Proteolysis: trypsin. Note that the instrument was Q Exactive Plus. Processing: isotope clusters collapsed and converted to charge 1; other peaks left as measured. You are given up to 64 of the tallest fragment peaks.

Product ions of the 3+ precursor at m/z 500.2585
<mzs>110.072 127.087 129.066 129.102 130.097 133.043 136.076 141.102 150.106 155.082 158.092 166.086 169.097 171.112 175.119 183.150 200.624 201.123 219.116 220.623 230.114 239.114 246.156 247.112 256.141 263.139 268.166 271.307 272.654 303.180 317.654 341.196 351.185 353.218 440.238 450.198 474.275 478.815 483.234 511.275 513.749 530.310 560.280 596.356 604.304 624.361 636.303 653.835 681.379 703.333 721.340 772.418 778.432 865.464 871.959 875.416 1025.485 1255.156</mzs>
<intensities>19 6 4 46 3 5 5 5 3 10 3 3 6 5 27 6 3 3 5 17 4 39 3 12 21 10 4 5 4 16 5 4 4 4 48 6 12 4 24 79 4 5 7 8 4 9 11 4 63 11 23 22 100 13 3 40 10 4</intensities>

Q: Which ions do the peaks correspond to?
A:
- y1 +R, 175.119
- y2 +Q, 303.180
- y3 +H, 440.238
- y3 2+, 220.623
- y4 +A, 511.275
- y4 2+, 256.141
- y5 +L, 624.361
- y6 +G, 681.379
- y6 2+, 341.196
- y7 +P, 778.432
- y8 +S, 865.464
- y9 +C[+57.0215], 1025.485
- y11 2+ +M[+15.9949]V, 636.303
- b4, 474.275
- b5 2+ +C[+57.0215], 317.654
- b6 +S, 721.340
- b8 +PG, 875.416
- y1-NH3, 158.092
- y11-CH4SO 2+, 604.304
- b6-H2O, 703.333
- PG-CO internal, 127.087
- PG internal, 155.082
- GL internal, 171.112
- VM[+15.9949]-CO internal, 219.116
- VM[+15.9949] internal, 247.112
- PGL internal, 268.166
- immonium H, 110.072
- immonium C(cam), 133.043

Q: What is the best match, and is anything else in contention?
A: KVM[+15.9949]VC[+57.0215]SPGLAHQR (99%)